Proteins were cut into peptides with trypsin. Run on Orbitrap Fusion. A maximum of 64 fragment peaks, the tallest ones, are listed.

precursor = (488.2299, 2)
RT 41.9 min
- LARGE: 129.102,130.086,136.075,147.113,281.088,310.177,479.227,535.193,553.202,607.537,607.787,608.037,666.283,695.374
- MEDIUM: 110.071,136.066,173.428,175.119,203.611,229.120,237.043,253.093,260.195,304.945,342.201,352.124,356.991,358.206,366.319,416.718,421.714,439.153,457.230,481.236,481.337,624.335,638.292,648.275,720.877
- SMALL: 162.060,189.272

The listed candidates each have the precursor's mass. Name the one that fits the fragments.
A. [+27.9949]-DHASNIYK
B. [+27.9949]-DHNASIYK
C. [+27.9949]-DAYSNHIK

The answer is A. Match counts for b and y ions: 10 for A, 7 for B and 3 for C.

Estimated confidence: 0.90
Fragment annotation:
* 110.071 = imm(H)
* 129.102 = y1-H2O
* 130.086 = y1-NH3
* 136.075 = imm(Y)
* 147.113 = y1
* 253.093 = a2
* 281.088 = b2
* 310.177 = y2
* 352.124 = b3
* 416.718 = y7²⁺
* 439.153 = b4
* 479.227 = p-H2O²⁺
* 535.193 = b5-H2O
* 553.202 = b5
* 624.335 = y5
* 638.292 = a6
* 648.275 = b6-H2O
* 666.283 = b6
* 695.374 = y6